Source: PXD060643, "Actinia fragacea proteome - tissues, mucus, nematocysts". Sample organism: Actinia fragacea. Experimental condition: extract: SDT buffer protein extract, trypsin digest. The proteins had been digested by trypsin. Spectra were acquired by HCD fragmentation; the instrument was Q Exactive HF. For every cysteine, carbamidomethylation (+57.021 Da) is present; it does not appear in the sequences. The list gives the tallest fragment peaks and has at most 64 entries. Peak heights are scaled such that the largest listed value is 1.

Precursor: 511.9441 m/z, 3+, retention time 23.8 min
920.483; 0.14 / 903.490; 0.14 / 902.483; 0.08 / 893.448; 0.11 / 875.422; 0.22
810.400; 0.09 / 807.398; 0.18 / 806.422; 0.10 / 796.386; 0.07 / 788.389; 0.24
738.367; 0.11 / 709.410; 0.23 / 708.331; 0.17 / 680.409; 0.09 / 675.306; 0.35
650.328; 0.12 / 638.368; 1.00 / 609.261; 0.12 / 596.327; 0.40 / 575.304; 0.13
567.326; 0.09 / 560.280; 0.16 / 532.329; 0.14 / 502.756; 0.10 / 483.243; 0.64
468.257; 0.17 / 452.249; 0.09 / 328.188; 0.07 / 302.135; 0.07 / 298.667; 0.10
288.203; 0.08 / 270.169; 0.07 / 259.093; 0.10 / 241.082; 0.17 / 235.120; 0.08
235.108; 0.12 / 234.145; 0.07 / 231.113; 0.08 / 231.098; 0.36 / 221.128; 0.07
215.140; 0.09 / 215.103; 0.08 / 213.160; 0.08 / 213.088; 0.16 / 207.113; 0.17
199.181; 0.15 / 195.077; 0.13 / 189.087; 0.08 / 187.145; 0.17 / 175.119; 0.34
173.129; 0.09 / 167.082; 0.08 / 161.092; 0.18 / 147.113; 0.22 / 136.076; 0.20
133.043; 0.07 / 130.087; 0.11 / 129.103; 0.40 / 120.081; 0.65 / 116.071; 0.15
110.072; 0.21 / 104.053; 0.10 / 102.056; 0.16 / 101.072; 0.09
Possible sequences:
  EEPDRVVLLGNHR (high, 99%)
Modifications: none
Precursor error: +3.0 ppm
Cleavages seen: 6 of 12
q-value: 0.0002
Measured neutral mass: 1532.810 Da
Fragment assignments: 175.119 y1 | 483.243 y4 | 596.327 y5 | 298.667 y5 2+ | 709.410 y6 | 532.329 y9 2+ | 638.368 y11 2+ | 259.093 b2 | 241.082 b2-H2O | 609.261 b5-H2O | 708.331 b6-H2O | 807.398 b7-H2O | 920.483 b8-H2O | 102.056 a1 | 231.098 a2 | 213.088 internal PD | 213.160 internal VL | 468.257 internal PDRV | 567.326 internal PDRVV | 680.409 internal PDRVVL | 110.072 immonium H